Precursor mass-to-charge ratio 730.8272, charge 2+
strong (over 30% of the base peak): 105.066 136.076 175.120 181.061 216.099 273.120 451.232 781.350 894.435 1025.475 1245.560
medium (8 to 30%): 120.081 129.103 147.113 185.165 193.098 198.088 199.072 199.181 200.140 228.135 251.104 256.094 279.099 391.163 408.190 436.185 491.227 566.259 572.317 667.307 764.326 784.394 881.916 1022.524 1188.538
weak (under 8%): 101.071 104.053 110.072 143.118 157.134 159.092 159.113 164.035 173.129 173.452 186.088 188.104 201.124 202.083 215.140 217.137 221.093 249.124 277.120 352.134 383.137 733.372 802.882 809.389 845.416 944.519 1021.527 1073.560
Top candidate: SQGYMINTDFER (firm, 99%)
Mods: none
Molecular formula: C62H93N17O22S
Monoisotopic mass: 1459.6402 Da
Mass error: -0.2 ppm
Matched intensity: 70%
Backbone bonds with an ion: 9 of 11
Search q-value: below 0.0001
Measured neutral mass: 1459.640 Da
Order not shown by the fragments: S1-Q2, F10-E11
Peak annotations: [(101.07, "imm. Q"), (104.05, "imm. M"), (120.08, "imm. F"), (136.08, "imm. Y"), (175.12, "y1"), (186.09, "int. QG"), (188.10, "a2"), (193.10, "int. GY-28"), (198.09, "b2-18"), (199.07, "b2-17"), (200.14, "int. IN-28"), (216.10, "b2"), (221.09, "int. GY"), (228.14, "int. IN"), (249.12, "int. FE-28"), (256.09, "b3-17"), (273.12, "b3"), (277.12, "int. FE"), (352.13, "int. GYM"), (408.19, "a4"), (436.19, "b4"), (451.23, "y3"), (566.26, "y4"), (667.31, "y5"), (764.33, "y6-17"), (781.35, "y6"), (894.44, "y7"), (1025.48, "y8"), (1188.54, "y9"), (1245.56, "y10")]

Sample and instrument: Conditions of this sample: organism: mouse cecal microbiota; treatment: 100% U-13C glucose labelling; medium: deoxygenated M9 medium with 0.3 g/L sodium thioglycolate; setting: anaerobic incubation. The digesting enzyme was trypsin. How were the spectra acquired? On Orbitrap Fusion Lumos, using HCD.